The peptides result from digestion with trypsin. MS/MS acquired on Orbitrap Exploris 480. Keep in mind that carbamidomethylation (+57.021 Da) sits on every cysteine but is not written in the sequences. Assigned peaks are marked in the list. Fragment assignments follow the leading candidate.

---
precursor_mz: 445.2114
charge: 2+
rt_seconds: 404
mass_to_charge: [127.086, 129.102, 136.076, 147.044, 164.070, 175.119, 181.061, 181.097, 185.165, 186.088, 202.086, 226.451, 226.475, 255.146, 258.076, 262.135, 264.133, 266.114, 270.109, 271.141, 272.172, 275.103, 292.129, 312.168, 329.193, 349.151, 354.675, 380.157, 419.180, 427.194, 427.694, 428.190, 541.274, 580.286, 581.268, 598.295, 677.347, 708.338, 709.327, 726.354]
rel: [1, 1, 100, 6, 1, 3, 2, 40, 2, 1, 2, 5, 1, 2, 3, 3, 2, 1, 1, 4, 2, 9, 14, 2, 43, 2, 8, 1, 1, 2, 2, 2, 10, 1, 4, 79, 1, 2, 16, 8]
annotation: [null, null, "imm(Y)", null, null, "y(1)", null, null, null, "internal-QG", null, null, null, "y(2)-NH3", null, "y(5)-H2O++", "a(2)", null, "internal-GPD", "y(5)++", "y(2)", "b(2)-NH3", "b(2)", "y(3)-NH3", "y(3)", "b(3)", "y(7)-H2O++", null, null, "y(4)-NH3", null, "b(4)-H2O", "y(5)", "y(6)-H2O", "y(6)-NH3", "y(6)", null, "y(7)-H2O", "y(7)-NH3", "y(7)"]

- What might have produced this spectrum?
  YQGPDGPR
Confidence in the match: very high

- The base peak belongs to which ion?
  That's imm(Y) at m/z 136.076, in other words the immonium ion of tyrosine.

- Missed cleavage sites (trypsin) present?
  No site was missed.

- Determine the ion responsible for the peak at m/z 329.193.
  It is y(3) at m/z 329.193: the last 3 residues (GPR), charge 1+.